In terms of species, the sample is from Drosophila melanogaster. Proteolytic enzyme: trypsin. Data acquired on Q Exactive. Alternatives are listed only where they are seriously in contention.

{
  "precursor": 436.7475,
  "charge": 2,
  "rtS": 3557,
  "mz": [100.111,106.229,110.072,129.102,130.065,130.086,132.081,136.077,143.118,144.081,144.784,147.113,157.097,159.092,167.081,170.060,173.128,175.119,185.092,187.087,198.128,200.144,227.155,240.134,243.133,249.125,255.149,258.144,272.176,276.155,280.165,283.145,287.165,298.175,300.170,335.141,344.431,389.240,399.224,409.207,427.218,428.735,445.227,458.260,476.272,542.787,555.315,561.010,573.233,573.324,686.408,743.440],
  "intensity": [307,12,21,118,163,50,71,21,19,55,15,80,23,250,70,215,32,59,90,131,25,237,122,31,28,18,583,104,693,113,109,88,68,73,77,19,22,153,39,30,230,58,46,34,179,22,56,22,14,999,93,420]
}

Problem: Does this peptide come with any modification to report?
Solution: None.

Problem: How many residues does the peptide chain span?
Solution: 7 residues long.

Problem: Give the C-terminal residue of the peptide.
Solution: K, lysine.

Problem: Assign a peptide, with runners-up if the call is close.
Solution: WLPSLEK
Est. probability: 99%

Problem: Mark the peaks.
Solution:
573.324  y5
272.176  a2
159.092  Imm-W
427.218  int PSLE
476.272  y4
389.240  y3
129.102  y1-18
276.155  y2
280.165  int LPS-18
258.144  y2-18
686.408  y6
185.092  int PS
147.113  y1
300.170  b2
298.175  int LPS
167.081  int PS-18
287.165  y5^2+
555.315  y5-18
130.086  y1-17
458.260  y4-18
243.133  int LE
157.097  int PS-28

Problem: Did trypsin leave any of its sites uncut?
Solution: No missed sites.